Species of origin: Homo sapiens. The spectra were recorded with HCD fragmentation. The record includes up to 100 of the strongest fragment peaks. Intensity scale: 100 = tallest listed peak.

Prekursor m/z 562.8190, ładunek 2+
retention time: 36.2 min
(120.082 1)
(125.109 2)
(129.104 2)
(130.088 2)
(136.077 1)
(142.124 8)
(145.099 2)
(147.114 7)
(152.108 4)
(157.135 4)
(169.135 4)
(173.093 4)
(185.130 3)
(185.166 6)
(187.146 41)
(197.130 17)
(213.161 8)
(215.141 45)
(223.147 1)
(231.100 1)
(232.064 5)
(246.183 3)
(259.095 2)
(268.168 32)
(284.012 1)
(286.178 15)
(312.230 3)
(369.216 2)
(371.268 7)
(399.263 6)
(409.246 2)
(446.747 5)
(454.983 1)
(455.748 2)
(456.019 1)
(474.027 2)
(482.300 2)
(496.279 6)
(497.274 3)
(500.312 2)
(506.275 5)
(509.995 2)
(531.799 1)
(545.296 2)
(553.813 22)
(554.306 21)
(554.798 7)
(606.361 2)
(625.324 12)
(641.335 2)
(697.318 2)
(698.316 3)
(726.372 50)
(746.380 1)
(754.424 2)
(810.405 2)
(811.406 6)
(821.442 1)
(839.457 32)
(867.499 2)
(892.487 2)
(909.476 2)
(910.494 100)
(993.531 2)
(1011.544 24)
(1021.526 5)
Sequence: LTALTESYVK - 0.99
Modifications: none
Chemical formula: C51H85N11O17
Calculated mass: 1123.6125 Da
Precursor error: +9.7 ppm
Intensity explained: 84%
Backbone bonds with an ion: 9 of 9
Protein's organism: Homo sapiens
Measured neutral mass: 1123.623 Da
Marked peaks:
y8: 910.494
y6: 726.372
b2: 215.141
a2: 187.146
b3-H2O: 268.168
y7: 839.457
y9: 1011.544
p-H2O^2: 553.813
p-NH3^2: 554.306
b2-H2O: 197.130
b3: 286.178
y5: 625.324
a4: 371.268
y1: 147.114
y4: 496.279
b4: 399.263
y9^2: 506.275
y8-H2O^2: 446.747
internal-AL-CO: 157.135
internal-TA: 173.093
internal-AL: 185.130
y9-H2O^2: 497.274
y2: 246.183
y8-H2O: 892.487
y8^2: 455.748
y1-H2O: 129.104
y9-H2O: 993.531
y3: 409.246
internal-TA-CO: 145.099
b5: 500.312
y1-NH3: 130.088
b5-H2O: 482.300
y7-H2O: 821.442
internal-TE: 231.100
immonium Y: 136.077